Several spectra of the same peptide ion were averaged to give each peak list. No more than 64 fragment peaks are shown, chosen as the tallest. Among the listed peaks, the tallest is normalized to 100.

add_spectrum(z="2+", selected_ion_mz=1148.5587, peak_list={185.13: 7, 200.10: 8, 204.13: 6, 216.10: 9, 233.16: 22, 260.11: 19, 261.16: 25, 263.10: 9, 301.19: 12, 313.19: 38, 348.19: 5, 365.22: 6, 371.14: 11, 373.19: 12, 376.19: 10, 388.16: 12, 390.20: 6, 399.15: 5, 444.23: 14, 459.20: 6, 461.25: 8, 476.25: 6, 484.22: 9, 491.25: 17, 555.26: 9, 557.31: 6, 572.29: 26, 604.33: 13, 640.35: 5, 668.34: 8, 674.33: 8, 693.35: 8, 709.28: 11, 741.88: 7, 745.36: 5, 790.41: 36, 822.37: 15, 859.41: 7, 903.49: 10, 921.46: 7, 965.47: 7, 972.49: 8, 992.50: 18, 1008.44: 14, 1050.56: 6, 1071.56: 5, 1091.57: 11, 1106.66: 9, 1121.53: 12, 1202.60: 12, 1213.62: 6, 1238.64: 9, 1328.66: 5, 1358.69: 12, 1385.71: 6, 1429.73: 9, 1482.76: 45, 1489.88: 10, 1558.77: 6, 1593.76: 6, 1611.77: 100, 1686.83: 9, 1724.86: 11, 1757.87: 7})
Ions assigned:
- y6, 674.33
- y7 +A, 745.36
- y8 +N, 859.41
- y9 +L, 972.49
- y10 +V, 1071.56
- y11 +M, 1202.60
- y13 +GV, 1358.69
- y14 +A, 1429.73
- y15 +E, 1558.77
- y17 +GA, 1686.83
- y18 +A, 1757.87
- b2 +DF, 263.10
- b3 +L, 376.19
- a3, 348.19
- internal AGA, 200.10
Top candidate: DFLYAGAEAGVMVLNAGPDVMR, probability 99%
Calculated mass: 2295.1028 Da
Matched intensity: 15%
Bond coverage: 13 of 21
Order taken from the database: D1-F2, G6-A7, G10-V11, G17-R22
Further peaks fit a co-eluting peptide: LAQMQIPADDYFIWITGEGK, 2+, precursor 1148.57. Ions: b2 185.13, y2 204.13, b3 313.19, y4 390.20, b4 444.23, y5 491.25, b5 572.29, y6 604.33, y7 790.41, y8 903.49, y9 1050.56, y10 1213.62, y11 1328.66, y14 1611.77, y15 1724.86

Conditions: Biological source: Escherichia coli. Fragmentation | HCD.